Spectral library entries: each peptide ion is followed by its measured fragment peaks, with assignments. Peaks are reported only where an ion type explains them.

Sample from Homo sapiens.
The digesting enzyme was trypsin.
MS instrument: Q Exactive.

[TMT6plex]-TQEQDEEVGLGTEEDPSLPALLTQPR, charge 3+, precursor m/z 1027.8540
- 141.101   9 int PA-CO
- 158.092   9 y_1-NH3
- 167.081   23 int PS-H2O
- 169.097   26 int PA
- 175.118   21 y_1
- 185.091   20 int PS
- 185.127   7 int AL
- 213.086   12 int DP
- 230.169   45 tag ion
- 231.097   8 int TE
- 245.076   9 int DE
- 255.144   23 y_2-NH3
- 272.171   37 y_2
- 282.181   34 int LPA
- 298.175   9 int PSL
- 303.223   9 a_1
- 331.218   14 b_1
- 356.109   10 int DEE-H2O
- 374.118   12 int DEE
- 395.263   11 int LPAL
- 400.228   8 y_3
- 459.276   17 b_2
- 473.186   8 int DEEV
- 501.276   18 y_4
- 588.318   32 b_3
- 614.362   17 y_5
- 716.376   30 b_4
- 727.445   12 y_6
- 831.402   68 b_5
- 895.533   100 y_8
- 932.450   17 a_6
- 960.443   46 b_6
- 1061.490   18 a_7
- 1089.485   81 b_7
- 1188.556   21 b_8
- 1192.702   86 y_11
- 1245.576   26 b_9
Match probability: 0.99

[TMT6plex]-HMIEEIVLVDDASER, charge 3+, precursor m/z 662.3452
- 110.071   4 immonium H
- 112.087   4 immonium R-NH3
- 158.092   8 y_1-NH3
- 159.076   3 int AS
- 175.119   43 y_1
- 185.164   20 int IV-CO
- 189.087   5 int SE-CO
- 199.071   5 int SE-H2O
- 213.160   11 int IV
- 215.102   5 int VD
- 215.139   5 int IE-CO
- 217.082   9 int SE
- 230.170   32 tag ion
- 231.061   5 int DD
- 241.081   8 int EE-H2O
- 243.133   6 int IE
- 249.638   5 b_2++
- 259.092   11 int EE
- 274.103   4 int DAS
- 287.135   6 y_2-NH3
- 302.098   5 int DDA
- 304.162   5 y_2
- 306.180   9 b_3++
- 330.129   8 int VDD
- 339.234   11 a_1
- 367.228   61 b_1
- 370.701   21 b_4++
- 372.176   5 int IEE
- 374.166   8 y_3-NH3
- 391.193   6 y_3
- 435.222   26 b_5++
- 444.220   4 y_4-H2O
- 462.230   54 y_4
- 470.274   5 a_2
- 498.269   69 b_2
- 577.257   41 y_5
- 583.360   5 a_3
- 611.353   33 b_3
- 692.283   31 y_6
- 712.401   4 a_4
- 740.395   48 b_4
- 791.352   36 y_7
- 841.444   15 b_13++
- 869.437   100 b_5
- 904.435   30 y_8
- 954.529   6 a_6
- 982.520   19 b_6
- 1003.504   12 y_9
- 1081.594   4 b_7
Match probability: 0.99

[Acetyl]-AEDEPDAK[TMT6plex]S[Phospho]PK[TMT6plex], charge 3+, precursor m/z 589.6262
- 114.055   32 b_1
- 230.170   100 tag ion
- 237.168   5 y_2++
- 243.097   23 b_2
- 284.124   4 int PDA
- 358.124   10 b_3
- 376.275   31 y_1
- 450.307   29 y_4-H3PO4++
- 473.328   76 y_2
- 485.826   58 y_5-H3PO4++
- 542.349   18 y_3-H3PO4
- 543.339   31 y_6-H3PO4++
- 544.331   5 int DAK[TMT6plex]
- 591.865   46 y_7-H3PO4++
- 641.383   7 int PDAK[TMT6plex]
Match probability: 0.99

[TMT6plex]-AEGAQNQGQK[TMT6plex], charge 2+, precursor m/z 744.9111
- 230.170   100 tag ion
- 258.107   3 int EGA
- 273.212   18 a_1
- 301.206   18 b_1
- 376.274   19 y_1
- 402.253   9 a_2
- 428.186   4 int QNQG
- 430.249   21 b_2
- 487.270   17 b_3
- 504.333   5 y_2
- 530.313   13 a_4
- 558.308   16 b_4
- 561.356   21 y_3
- 658.367   7 a_5
- 672.387   9 y_4-NH3
- 686.368   17 b_5
- 689.413   6 y_4
- 800.411   15 b_6
- 803.453   9 y_5
- 914.492   4 y_6-NH3
- 928.469   6 b_7
- 1113.542   7 b_9
Match probability: 0.99

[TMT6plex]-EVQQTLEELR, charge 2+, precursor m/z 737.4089
- 112.086   9 immonium R-NH3
- 158.092   32 y_1-NH3
- 175.119   77 y_1
- 230.170   100 tag ion
- 271.176   7 y_2-NH3
- 288.202   37 y_2
- 331.218   22 a_1
- 359.212   33 b_1
- 417.245   13 y_3
- 430.286   8 a_2
- 458.280   23 b_2
- 586.339   23 b_3
- 686.403   8 a_4
- 714.397   19 b_4
- 797.436   7 b_5-H2O
- 815.444   22 b_5
- 928.528   8 b_6
- 1016.536   7 y_8
- 1057.573   10 b_7
- 1115.600   13 y_9
- 1186.615   6 b_8
Match probability: 0.99

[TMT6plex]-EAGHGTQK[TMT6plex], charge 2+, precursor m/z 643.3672
- 110.071   77 immonium H
- 195.087   22 int GH
- 230.170   100 tag ion
- 331.218   31 a_1
- 359.212   35 b_1
- 376.275   32 y_1
- 402.255   10 a_2
- 430.251   26 b_2
- 459.277   8 a_3
- 487.272   24 b_3
- 504.335   13 y_2
- 596.337   23 a_4
- 605.379   16 y_3
- 624.331   13 b_4
- 662.403   44 y_4
- 681.354   19 b_5
- 782.397   9 b_6
- 856.483   13 y_6
- 882.462   9 a_7
- 910.461   11 b_7
- 927.519   11 y_7
Match probability: 0.99